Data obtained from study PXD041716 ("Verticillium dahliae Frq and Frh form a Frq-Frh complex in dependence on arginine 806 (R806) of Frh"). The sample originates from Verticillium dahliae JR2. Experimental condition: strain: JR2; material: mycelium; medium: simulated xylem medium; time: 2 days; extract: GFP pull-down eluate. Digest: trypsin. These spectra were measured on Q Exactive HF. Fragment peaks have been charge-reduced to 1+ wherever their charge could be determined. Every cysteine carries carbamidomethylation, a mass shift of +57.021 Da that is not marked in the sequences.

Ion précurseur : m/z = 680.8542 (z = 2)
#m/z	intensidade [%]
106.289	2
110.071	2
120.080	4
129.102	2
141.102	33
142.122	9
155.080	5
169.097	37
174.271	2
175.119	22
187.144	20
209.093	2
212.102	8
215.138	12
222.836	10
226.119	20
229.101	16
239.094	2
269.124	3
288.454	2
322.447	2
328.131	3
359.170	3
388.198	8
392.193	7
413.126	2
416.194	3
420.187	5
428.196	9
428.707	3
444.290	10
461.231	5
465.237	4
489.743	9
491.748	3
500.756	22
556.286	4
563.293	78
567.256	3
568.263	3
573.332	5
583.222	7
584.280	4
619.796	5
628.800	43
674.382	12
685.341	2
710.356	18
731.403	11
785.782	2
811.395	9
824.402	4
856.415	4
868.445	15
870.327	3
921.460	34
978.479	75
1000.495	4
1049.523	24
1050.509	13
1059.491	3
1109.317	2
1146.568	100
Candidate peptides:
  LTPAGPNFPAGYR (prob. 99%)
Molecular formula: C63H93N17O17
Precursor mass error: +0.2 ppm
Explained intensity: 65%
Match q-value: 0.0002
Observed mass: 1359.694 Da
Residues whose order the peaks leave open: L1-T2, P9-Y12
Annotated peaks: imm F = 120.080, PA-CO internal = 141.102, GP internal = 155.080, PA internal = 169.097, y1 = 175.119, a2 = 187.144, PN internal = 212.102, b2 = 215.138, PAG internal = 226.119, GPN internal = 269.124, PNF internal = 359.170, GPNF internal = 416.194, y8^2 = 461.231, y9^2 = 489.743, y5 = 563.293, PAGPNF internal = 584.280, y6 = 710.356, y7 = 824.402, y8 = 921.460, y9 = 978.479, y10 = 1049.523, y11 = 1146.568